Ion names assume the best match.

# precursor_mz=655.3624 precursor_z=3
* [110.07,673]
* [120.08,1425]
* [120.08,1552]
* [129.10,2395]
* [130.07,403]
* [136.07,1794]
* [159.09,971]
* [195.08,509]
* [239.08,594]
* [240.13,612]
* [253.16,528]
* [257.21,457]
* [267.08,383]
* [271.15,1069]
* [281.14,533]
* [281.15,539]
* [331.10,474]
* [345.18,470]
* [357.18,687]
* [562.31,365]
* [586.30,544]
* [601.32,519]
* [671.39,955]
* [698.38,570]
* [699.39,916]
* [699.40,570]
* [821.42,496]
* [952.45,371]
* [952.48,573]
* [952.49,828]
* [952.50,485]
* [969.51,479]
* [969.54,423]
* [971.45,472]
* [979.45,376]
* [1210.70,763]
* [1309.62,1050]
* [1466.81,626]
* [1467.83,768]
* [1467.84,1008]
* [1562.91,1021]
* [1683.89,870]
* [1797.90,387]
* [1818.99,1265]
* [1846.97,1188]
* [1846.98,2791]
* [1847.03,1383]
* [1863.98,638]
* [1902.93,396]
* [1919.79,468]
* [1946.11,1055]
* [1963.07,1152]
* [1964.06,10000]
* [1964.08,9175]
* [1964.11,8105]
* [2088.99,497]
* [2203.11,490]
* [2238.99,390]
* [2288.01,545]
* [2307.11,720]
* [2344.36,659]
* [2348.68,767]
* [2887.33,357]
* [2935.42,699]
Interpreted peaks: 281.15 y2 +YV; 357.18 b3 +AER; 698.38 b6 +EIV; 969.51 b8 +RD; 1210.70 b10 +IK; 1467.83 b12 +EK; 1683.89 b14 +LC; 1846.98 b15 +Y; 952.49 b8-NH3; 1562.91 b13-H2O; 1818.99 a15; 1964.06 parent; 136.07 imm(Y)
Ranking: {"AEREIVRDIKEKLCYV": "very likely, 90%"}
Modified residues: none; Formula: C86H146N24O26S; Calculated monoisotopic mass: 1963.0561 Da; Matched intensity: 30%; Observed mass: 1963.065 Da

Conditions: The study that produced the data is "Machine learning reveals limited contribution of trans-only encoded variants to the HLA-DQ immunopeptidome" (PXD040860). Species of origin: Homo sapiens. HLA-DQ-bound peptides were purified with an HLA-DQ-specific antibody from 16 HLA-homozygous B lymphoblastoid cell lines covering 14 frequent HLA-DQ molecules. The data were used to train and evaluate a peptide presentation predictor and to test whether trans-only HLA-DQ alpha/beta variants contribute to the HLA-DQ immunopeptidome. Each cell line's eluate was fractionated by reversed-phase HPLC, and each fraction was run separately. Sample conditions: run type: fraction series; strain: IHW09023; material: HLA-homozygous B lymphoblastoid cells; medium: RPMI with 15% fetal bovine serum and sodium pyruvate; extract: HLA-DQ-bound peptides (SPVL3 antibody affinity eluate); fraction: RP-HPLC fraction 23. No protease digestion was performed before the peptides were measured. The experiment used TripleTOF 5600 as its mass spectrometer.